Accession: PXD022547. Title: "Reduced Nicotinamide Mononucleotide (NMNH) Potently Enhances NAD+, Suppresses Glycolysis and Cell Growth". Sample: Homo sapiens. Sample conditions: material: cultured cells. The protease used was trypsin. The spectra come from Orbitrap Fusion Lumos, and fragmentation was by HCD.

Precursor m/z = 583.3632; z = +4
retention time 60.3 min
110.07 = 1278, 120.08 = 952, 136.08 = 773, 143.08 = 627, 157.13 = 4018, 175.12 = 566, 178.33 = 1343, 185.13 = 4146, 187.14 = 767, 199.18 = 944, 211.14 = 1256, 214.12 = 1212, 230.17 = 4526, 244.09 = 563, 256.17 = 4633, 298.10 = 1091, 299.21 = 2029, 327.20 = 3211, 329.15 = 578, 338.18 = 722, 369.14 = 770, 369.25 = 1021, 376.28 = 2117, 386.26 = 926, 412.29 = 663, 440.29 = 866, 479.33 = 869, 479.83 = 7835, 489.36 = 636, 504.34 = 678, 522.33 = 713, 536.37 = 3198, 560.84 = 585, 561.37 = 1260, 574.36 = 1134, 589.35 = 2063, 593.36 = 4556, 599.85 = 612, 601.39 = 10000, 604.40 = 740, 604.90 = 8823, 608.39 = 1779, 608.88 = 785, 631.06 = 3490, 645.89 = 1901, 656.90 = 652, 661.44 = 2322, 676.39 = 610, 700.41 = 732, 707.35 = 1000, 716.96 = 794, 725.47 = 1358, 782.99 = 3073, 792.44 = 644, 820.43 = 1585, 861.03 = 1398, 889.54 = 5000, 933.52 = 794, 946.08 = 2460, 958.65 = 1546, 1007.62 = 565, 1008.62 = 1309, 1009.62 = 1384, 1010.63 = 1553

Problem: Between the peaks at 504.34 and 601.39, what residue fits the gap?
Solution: Peak-to-peak difference 97.05; matches proline (P), residue mass 97.05.

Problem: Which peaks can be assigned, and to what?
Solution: immonium H = 110.07; AA internal = 143.08; a2+ = 157.13; b2+ = 185.13; AAA internal = 214.12; tag ion = 230.17; DQ internal = 244.09; b3+ = 256.17; a4+ = 299.21; b4+ = 327.20; GGVD internal = 329.15; AAIL internal = 369.25; y1+ = 376.28; a5+ = 412.29; b5+ = 440.29; y5++ = 479.83; y3+ = 504.34; y10+++ = 522.33; y6++ = 536.37; y12+++ = 574.36; y13+++ = 593.36; y4+ = 601.39; y7++ = 604.90; y14+++ = 631.06; y8++ = 661.44; y9-NH3++ = 716.96; y9++ = 725.47; y10++ = 782.99; y12++ = 861.03; y13++ = 889.54; y14++ = 946.08; y5+ = 958.65

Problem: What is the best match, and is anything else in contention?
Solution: LAAAILGGVDQIHIK(tmt)PGAK(tmt) (high, 99%)

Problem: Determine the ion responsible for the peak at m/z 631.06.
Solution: The ion at m/z 631.06 is y14+++, corresponding to the last 14 residues (LGGVDQIHIKPGAK), charge 3+.

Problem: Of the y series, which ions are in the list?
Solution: y1, y3, y4, y5, y6, y7, y8, y9, y10, y12, y13 and y14.

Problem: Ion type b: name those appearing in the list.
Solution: b2, b3, b4 and b5.

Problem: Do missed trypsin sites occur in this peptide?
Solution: Count: 0.